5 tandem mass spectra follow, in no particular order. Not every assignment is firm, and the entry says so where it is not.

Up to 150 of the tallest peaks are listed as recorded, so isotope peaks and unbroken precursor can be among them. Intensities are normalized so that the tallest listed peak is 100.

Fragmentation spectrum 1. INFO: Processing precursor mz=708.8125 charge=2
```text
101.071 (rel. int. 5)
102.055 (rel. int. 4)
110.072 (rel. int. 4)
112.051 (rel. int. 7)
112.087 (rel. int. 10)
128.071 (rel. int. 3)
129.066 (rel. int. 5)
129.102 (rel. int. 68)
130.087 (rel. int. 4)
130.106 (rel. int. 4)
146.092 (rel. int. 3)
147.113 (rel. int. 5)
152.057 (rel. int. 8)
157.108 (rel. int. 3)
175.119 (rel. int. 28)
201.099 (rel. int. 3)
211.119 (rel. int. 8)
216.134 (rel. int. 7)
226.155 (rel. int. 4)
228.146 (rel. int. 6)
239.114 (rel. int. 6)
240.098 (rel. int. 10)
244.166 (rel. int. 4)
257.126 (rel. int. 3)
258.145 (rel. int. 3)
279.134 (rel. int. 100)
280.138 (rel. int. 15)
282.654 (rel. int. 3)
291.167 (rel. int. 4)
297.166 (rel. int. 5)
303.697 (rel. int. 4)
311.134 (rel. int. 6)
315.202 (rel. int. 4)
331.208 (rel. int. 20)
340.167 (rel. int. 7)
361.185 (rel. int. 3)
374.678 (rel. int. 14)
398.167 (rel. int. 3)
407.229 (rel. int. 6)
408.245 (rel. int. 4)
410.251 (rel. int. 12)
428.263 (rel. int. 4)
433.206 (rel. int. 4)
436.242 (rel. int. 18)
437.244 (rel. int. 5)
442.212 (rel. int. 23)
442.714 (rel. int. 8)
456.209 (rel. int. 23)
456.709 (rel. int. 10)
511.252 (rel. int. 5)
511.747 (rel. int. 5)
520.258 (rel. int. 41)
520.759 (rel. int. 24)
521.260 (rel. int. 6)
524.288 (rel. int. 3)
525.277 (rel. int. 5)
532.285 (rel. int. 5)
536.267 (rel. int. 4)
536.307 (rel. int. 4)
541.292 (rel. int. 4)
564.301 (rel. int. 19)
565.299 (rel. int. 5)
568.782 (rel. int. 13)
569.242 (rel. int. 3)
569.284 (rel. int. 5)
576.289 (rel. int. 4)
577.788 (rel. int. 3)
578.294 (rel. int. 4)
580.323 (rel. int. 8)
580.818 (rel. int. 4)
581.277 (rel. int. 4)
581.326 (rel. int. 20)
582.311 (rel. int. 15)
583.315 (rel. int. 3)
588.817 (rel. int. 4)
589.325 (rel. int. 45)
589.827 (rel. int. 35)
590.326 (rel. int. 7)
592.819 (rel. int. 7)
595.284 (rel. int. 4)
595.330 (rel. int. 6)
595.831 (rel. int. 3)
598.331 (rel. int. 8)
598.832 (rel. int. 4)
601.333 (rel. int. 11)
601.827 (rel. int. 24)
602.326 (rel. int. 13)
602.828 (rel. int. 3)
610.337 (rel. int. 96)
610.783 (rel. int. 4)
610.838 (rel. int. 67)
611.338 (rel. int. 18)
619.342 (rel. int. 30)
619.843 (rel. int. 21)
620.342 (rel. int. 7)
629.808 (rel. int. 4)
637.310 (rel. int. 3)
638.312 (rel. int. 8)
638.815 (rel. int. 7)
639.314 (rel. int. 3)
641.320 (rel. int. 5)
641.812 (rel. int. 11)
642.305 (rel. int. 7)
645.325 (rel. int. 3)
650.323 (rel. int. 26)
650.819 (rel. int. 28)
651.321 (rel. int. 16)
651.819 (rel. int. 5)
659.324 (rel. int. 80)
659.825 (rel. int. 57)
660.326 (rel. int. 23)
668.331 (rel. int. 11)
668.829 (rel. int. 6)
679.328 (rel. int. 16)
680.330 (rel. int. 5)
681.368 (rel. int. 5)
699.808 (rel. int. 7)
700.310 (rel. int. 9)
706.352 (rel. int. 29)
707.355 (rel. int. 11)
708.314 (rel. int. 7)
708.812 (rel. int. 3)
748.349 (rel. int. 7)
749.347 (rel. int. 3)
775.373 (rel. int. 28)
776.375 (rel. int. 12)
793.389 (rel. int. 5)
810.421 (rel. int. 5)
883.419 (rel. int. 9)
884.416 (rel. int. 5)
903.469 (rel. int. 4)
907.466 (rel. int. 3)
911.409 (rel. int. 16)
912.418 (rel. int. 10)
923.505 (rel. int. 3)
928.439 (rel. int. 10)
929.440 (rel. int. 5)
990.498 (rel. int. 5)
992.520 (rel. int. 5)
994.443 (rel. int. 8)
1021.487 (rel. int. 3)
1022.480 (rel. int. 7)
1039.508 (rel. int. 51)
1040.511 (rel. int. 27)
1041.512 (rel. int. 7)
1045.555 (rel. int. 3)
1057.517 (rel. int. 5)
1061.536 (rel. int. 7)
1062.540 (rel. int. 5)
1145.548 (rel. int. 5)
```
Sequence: unassigned
Precursor neutral mass: 1415.610 Da

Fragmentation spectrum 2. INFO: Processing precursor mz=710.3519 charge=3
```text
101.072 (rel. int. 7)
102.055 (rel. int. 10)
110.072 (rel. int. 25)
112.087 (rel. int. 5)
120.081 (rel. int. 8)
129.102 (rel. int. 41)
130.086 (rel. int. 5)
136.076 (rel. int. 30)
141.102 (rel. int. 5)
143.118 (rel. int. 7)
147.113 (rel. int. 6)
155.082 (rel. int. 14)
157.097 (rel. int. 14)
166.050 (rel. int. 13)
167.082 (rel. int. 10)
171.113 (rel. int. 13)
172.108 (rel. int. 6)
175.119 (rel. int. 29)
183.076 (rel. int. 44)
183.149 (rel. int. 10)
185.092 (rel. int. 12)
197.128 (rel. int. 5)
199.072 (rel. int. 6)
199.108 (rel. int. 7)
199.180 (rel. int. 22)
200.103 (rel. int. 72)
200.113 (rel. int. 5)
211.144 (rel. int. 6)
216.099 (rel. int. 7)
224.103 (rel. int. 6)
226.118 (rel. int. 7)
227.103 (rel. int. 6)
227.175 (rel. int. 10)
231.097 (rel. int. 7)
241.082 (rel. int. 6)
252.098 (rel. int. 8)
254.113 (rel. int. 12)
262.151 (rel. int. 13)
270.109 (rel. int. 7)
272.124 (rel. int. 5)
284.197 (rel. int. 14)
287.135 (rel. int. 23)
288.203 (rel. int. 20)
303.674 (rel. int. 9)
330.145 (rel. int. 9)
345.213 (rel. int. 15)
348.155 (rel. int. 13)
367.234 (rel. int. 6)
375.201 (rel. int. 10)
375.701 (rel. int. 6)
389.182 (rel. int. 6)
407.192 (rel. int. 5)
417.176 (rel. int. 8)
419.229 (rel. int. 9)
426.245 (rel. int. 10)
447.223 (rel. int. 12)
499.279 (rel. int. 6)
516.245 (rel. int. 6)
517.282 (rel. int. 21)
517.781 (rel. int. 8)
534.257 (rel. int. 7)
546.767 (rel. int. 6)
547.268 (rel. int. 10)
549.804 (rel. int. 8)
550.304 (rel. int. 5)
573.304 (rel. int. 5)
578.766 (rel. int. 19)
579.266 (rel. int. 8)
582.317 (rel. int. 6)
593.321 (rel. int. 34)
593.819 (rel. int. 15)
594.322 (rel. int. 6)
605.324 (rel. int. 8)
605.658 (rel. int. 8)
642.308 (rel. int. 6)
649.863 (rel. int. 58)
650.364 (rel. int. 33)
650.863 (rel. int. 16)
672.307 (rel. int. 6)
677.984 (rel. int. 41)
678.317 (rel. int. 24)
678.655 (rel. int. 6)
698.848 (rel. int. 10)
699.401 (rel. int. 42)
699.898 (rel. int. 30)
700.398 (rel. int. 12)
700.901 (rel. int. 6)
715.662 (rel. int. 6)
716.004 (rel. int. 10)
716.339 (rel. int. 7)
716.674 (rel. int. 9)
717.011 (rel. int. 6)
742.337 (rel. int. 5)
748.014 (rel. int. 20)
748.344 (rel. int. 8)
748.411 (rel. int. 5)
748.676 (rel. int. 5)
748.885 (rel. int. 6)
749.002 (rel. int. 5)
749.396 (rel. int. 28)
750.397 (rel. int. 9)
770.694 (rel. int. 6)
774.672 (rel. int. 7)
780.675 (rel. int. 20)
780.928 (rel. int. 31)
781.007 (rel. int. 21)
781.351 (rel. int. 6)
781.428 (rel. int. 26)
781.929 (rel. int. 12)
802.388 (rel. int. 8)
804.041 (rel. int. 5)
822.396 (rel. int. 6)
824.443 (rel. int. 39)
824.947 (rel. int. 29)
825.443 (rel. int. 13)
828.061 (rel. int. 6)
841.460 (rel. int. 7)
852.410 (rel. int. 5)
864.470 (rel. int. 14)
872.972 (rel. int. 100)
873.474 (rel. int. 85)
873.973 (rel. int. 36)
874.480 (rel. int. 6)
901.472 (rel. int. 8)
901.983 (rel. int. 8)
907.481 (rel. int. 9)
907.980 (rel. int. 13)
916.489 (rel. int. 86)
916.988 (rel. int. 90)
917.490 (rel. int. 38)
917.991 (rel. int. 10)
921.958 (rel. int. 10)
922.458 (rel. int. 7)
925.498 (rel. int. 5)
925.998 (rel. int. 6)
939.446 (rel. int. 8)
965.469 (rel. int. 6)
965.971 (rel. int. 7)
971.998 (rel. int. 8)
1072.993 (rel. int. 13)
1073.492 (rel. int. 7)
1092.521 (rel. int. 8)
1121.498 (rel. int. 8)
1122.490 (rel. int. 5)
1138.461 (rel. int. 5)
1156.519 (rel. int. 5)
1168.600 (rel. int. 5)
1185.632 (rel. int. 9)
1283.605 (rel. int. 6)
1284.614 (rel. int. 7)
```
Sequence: AQSPSYVISTGVSPSRGS[+79.9663]LR
Estimated probability: 50%
Also possible: AQSPSYVISTGVS[+79.9663]PSRGSLR (prob. 25%); AQSPSYVISTGVSPS[+79.9663]RGSLR (prob. 25%)
Organism: Homo sapiens | Precursor neutral mass: 2128.034 Da
Ion assignments (first sequence): 101.072 Imm-Q, 112.087 Imm-R-NH3, 129.102 int GV-CO, 136.076 Imm-Y, 157.097 int GV, 167.082 int SP-H2O, 172.108 a_2, 175.119 y_1, 183.076 b_2-NH3, 185.092 int SP, 200.103 b_2, 216.099 int QS, 254.113 int SPS-H2O, 270.109 b_3-NH3, 272.124 int SPS, 287.135 b_3, 288.203 y_2, 330.145 int PSY-H2O, 348.155 int PSY, 447.223 int PSYV, 499.279 y_10-H3PO4++, 549.804 y_11-H3PO4++, 550.304 y_11-H3PO4++ isotope, 593.321 y_12-H3PO4++, 593.819 y_12-H3PO4++ isotope, 594.322 y_12-H3PO4++ 2nd isotope, 642.308 y_12++, 649.863 y_13-H3PO4++, 650.364 y_13-H3PO4++ isotope, 650.863 y_13-H3PO4++ 2nd isotope, 698.848 y_13++, 699.401 y_14-H3PO4++, 699.898 y_14-H3PO4++ isotope, 700.398 y_14-H3PO4++ 2nd isotope, 700.901 y_14-H3PO4++ 3rd isotope, 780.928 y_15-H3PO4++, 781.428 y_15-H3PO4++ isotope, 781.929 y_15-H3PO4++ 2nd isotope, 824.443 y_16-H3PO4++, 824.947 y_16-H3PO4++ isotope, 825.443 y_16-H3PO4++ 2nd isotope, 841.460 y_8-H3PO4, 852.410 y_7, 872.972 y_17-H3PO4++, 873.474 y_17-H3PO4++ isotope, 873.973 y_17-H3PO4++ 2nd isotope, 874.480 y_17-H3PO4++ 3rd isotope, 916.489 y_18-H3PO4++, 916.988 y_18-H3PO4++ isotope, 917.490 y_18-H3PO4++ 2nd isotope, 917.991 y_18-H3PO4++ 3rd isotope, 921.958 y_17++, 922.458 y_17++ isotope, 939.446 y_8, 965.469 y_18++, 965.971 y_18++ isotope, 1185.632 y_12-H3PO4, 1283.605 y_12, 1284.614 y_12 isotope

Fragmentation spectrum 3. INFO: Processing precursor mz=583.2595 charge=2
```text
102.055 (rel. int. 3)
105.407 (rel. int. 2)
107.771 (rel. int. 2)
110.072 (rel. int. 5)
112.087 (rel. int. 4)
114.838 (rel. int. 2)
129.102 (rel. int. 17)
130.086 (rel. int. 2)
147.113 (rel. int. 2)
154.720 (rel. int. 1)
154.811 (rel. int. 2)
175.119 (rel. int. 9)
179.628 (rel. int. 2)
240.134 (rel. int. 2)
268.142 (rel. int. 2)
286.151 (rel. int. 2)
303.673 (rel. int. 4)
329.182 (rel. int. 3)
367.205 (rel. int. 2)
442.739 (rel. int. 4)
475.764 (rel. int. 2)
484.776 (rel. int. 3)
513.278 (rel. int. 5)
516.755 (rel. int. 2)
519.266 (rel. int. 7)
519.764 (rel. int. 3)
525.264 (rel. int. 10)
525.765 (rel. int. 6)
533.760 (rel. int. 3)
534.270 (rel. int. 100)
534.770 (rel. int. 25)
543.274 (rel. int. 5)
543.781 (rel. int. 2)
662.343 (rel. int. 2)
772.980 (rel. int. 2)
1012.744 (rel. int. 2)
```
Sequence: unknown
Precursor neutral mass: 1164.504 Da

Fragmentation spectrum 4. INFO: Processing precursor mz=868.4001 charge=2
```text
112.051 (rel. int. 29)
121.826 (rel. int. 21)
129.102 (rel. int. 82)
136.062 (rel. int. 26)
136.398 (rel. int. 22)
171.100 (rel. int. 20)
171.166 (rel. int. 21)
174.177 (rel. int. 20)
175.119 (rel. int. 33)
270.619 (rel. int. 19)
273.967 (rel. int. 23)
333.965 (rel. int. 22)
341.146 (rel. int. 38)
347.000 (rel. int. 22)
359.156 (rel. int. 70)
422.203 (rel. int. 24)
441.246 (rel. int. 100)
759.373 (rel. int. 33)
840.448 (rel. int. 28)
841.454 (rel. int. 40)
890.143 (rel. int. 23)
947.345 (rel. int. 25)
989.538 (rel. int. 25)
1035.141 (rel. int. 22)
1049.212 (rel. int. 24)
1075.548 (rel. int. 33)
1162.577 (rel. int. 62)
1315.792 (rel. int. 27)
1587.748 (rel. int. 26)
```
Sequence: unassigned
Precursor neutral mass: 1734.786 Da

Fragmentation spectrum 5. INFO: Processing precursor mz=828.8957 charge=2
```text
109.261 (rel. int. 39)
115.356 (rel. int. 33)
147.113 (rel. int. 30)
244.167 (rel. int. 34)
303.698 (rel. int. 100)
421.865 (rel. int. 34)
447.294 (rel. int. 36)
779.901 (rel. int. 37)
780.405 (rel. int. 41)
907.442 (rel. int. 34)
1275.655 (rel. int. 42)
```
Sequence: not identified
Precursor neutral mass: 1655.777 Da

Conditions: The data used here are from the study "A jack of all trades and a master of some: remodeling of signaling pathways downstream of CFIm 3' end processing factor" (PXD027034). organism=Homo sapiens. The study examines the signalling pathways downstream of the mammalian 3' end processing factor CFIm. Human cell lines with siRNA knockdown or stable overexpression of CFIm25 (NUDT21) or CFIm68 (CPSF6) were profiled by multi-omics, including TMT-labelled proteome and phosphoproteome analysis. These runs are phosphopeptide-enriched TMT pools that each combine several conditions. MS instrument: Q Exactive HF.